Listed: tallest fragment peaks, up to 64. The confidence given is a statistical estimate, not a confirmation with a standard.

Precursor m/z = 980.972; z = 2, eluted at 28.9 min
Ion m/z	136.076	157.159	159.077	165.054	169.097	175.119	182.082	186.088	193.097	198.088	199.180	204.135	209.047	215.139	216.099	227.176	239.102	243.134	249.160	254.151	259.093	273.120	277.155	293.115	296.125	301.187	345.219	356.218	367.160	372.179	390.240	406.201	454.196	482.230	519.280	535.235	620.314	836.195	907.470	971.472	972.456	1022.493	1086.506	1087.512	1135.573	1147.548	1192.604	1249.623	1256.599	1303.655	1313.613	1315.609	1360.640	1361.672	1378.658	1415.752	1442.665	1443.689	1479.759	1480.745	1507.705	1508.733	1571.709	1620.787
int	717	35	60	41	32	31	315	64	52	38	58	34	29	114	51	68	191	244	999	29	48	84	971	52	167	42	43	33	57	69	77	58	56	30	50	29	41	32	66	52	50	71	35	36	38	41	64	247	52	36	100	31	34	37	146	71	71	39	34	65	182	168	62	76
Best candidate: YLIEEGGIDRTM[Oxidation]ISAGGY
Est. probability: 99%
Mods: oxidation on M12
Elemental formula: C85H133N21O30S
Matched intensity: 84%
Backbone bonds with an ion: 12 of 17
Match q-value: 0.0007
Organism: Nitrospira moscoviensis
Identified fragments: 136.076 imm Y | 159.077 int. SA | 182.082 y1 | 186.088 int. AGG | 198.088 int. SAG-H2O | 199.180 int. LI-CO | 215.139 int. IE-CO | 216.099 int. SAG | 227.176 int. LI | 239.102 y2 | 243.134 int. IE | 249.160 a2 | 259.093 int. EE | 273.120 int. SAGG | 277.155 b2 | 296.125 y3 | 356.218 int. LIE | 367.160 y4 | 372.179 int. IEE | 390.240 b3 | 454.196 y5 | 519.280 b4 | 535.235 y10-NH3++ | 907.470 y9-CH4SO | 971.472 y9 | 972.456 prec-NH3++ | 1022.493 y10-CH4SO | 1086.506 y10 | 1087.512 y10 M+1 | 1135.573 y11-CH4SO | 1192.604 y12-CH4SO | 1249.623 y13-CH4SO | 1256.599 y12 | 1313.613 y13 | 1378.658 y14-CH4SO | 1442.665 y14 | 1507.705 y15-CH4SO | 1571.709 y15 | 1620.787 y16-CH4SO

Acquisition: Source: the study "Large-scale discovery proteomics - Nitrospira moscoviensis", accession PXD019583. Material from Nitrospira moscoviensis was analysed. Conditions of this sample: strain: M-1; genome: NZ_CP011801.1; material: cells; medium: NOB mineral salts medium with nitrite; setting: membrane bioreactor, steady state; extract: membrane protein fraction (DDM solubilised). Peptides were generated by digestion with trypsin. The mass spectrometer was Q Exactive.